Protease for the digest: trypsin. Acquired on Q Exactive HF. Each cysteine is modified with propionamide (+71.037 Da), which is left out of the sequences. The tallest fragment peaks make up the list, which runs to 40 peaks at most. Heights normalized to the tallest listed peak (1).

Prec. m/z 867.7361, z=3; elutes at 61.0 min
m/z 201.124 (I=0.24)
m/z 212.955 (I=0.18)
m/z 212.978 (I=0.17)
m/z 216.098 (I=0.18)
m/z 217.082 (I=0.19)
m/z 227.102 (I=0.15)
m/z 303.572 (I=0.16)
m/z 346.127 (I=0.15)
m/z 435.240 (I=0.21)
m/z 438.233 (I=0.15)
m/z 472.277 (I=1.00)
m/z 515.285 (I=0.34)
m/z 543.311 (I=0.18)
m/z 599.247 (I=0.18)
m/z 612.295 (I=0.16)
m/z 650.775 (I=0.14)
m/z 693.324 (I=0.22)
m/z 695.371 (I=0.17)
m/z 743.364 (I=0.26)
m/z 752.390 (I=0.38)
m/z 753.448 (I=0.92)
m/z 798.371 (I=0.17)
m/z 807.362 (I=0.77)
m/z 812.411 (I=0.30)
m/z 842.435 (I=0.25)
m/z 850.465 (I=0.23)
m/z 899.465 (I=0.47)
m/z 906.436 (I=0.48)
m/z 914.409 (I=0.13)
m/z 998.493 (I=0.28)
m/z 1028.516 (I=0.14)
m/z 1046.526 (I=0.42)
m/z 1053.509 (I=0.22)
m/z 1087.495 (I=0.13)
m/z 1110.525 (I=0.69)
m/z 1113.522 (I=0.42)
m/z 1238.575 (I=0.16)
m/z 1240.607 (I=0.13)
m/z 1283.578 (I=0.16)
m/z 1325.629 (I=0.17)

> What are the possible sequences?
1. TVDKAPEAWDYSQGFVNEEM(ox)IR (0.99)

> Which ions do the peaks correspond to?
201.124 (b2), 435.240 (y3), 515.285 (b5), 599.247 (internal PEAWD), 693.324 (y5), 743.364 (y6-CH4SO), 807.362 (y6), 812.411 (b8), 842.435 (y7-CH4SO), 906.436 (y7), 998.493 (b9), 1046.526 (y9-CH4SO), 1053.509 (y8), 1110.525 (y9), 1113.522 (b10), 1238.575 (y10), 1325.629 (y11)

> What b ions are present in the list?
b2, b5, b8, b9 and b10.

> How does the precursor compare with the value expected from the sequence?
theoretical_mz=867.7357; error=+0.4 ppm.

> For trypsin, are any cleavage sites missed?
The count is 1, after K4.